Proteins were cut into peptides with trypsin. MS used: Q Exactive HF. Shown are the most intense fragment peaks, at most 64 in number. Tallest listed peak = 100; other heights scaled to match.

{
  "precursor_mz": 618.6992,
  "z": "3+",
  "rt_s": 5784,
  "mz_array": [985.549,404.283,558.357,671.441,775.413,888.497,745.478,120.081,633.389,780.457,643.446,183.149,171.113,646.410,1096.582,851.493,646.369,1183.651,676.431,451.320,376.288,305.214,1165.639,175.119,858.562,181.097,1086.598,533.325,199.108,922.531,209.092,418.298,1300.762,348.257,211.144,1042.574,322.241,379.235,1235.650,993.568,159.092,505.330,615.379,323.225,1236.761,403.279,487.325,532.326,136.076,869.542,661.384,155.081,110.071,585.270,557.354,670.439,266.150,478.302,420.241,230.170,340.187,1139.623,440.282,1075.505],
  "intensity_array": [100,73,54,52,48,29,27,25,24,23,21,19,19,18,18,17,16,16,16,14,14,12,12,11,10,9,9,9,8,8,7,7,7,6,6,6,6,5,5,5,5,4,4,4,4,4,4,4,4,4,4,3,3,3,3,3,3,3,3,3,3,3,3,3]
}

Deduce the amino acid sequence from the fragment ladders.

Precursor m/z 618.6992 at 3+ works out to 1853.076 Da neutral mass.

The y series is read from the C-terminus and starts from water plus a proton (19.018):
y1 175.119: +156.101 = R
y? 532.326: +357.207 = a gap (residues unknown)
y? 646.369: +114.043 = N
y? 775.413: +129.044 = E
y? 888.497: +113.084 = L/I
y? 985.549: +97.052 = P
y? 1086.598: +101.049 = T
y? 1183.651: +97.053 = P
Intact peptide (MH+) less the final y ion: 670.43 = a gap (residues unknown)

b series, read from the N-terminus, starting from a proton (1.007):
b1 404.283: +403.276 = V with the terminal +304.21
b3 558.357: +154.074 = a mass that would fit G + P
b4 671.441: +113.084 = L/I
b6 869.542: +198.101 = a mass that would fit P + T

These singly charged ions give only part of the sequence: [+304.2071]-V{154.074}LPTPLEN{357.207}R. Each L may be isoleucine.

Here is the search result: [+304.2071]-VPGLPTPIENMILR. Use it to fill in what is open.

154.074: PG, 154.074 by calculation
357.207: MIL, 357.209 by calculation
The whole peptide comes to 1853.077 Da, against 1853.076 measured.

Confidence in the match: very high, 99%
Labelled peaks: 155.081 is int. PG, 171.113 is int. GL, 175.119 is y1, 181.097 is int. PT-H2O, 183.149 is int. LP-CO, 199.108 is int. PT, 211.144 is int. LP, 305.214 is tag ion, 340.187 is int. PIE, 376.288 is a1, 404.283 is b1, 532.326 is y4, 558.357 is b3, 585.270 is int. PIENM, 643.446 is a4, 646.369 is y5, 671.441 is b4, 775.413 is y6, 869.542 is b6, 888.497 is y7, 985.549 is y8, 1086.598 is y9, 1165.639 is y10-H2O, 1183.651 is y10